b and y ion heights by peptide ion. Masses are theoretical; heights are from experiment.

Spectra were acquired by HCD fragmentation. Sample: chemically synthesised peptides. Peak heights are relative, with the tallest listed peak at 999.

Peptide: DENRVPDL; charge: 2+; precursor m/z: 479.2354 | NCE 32
132.102,200 [y1] 245.077,130 [b2] 247.129,90 [y2]
258.114,70 [b4++] 344.182,460 [y3] 359.120,10 [b3]
443.250,30 [y4] 515.221,999 [b4] 599.351,80 [y5]
614.289,549 [b5] 711.342,60 [b6] 713.394,480 [y6]
826.369,500 [b7] 842.437,10 [y7]

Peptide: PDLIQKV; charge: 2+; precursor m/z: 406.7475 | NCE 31
118.086,110 [y1] 213.087,999 [b2] 246.181,450 [y2]
326.171,939 [b3] 374.240,140 [y3] 439.255,210 [b4]
487.324,120 [y4] 567.314,50 [b5] 600.408,130 [y5]
715.435,270 [y6]

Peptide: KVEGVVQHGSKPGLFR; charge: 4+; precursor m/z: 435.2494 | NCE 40
175.119,393 [y1] 228.171,22 [b2] 295.176,202 [y5++]
322.187,123 [y2] 333.523,79 [y9+++] 357.213,67 [b3]
359.224,34 [y6++] 414.235,56 [b4] 431.251,67 [y8++]
435.271,112 [y3] 492.293,460 [y4] 499.780,516 [y9++]
511.275,11 [b10++] 513.303,135 [b5] 563.809,22 [y10++]
589.346,999 [y5] 612.372,45 [b6] 613.344,67 [y11++]
691.389,90 [y13++] 717.441,79 [y6] 740.430,22 [b7]
755.910,22 [y14++] 804.473,123 [y7] 861.494,516 [y8]
998.553,168 [y9] 1126.612,45 [y10]

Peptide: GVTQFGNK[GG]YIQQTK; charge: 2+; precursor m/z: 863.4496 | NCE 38
147.113,440 [y1] 157.097,889 [b2] 248.160,769 [y2]
258.145,549 [b3] 376.219,509 [y3] 386.203,150 [b4]
504.278,979 [y4] 533.272,120 [b5] 617.362,979 [y5]
780.425,999 [y6] 946.474,130 [b8] 1022.563,330 [y7]
1136.606,220 [y8] 1193.627,549 [y9] 1340.696,400 [y10]

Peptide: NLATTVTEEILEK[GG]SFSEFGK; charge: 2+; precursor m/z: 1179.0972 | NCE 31
147.113,130 [y1] 204.134,250 [y2] 228.134,999 [b2]
299.171,669 [b3] 351.203,450 [y3] 400.219,260 [b4]
480.245,220 [y4] 501.267,100 [b5] 567.277,509 [y5]
600.335,230 [b6] 714.346,440 [y6] 801.378,889 [y7]
879.433,110 [y14++] 959.468,350 [b9] 1030.015,160 [y17++]
1043.516,849 [y8] 1065.534,240 [y18++] 1072.552,190 [b10]
1122.076,170 [y19++] 1172.558,739 [y9] 1285.642,849 [y10]
1398.726,340 [y11] 1527.769,370 [y12] 1656.812,270 [y13]
1757.859,659 [y14] 1856.928,200 [y15]

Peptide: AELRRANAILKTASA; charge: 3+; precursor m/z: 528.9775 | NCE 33
177.087,659 [y2] 201.087,80 [b2] 248.124,80 [y3]
313.690,40 [b5++] 349.172,30 [y4] 349.209,30 [b6++]
406.230,30 [b7++] 441.749,60 [b8++] 477.267,50 [y5]
498.291,170 [b9++] 554.833,390 [b10++] 558.330,20 [y11++]
590.351,90 [y6] 618.880,999 [b11++] 626.373,20 [b5]
669.404,200 [b12++] 697.410,90 [b6] 703.435,30 [y7]
704.923,440 [b13++] 748.439,20 [b14++] 757.444,30 [y14++]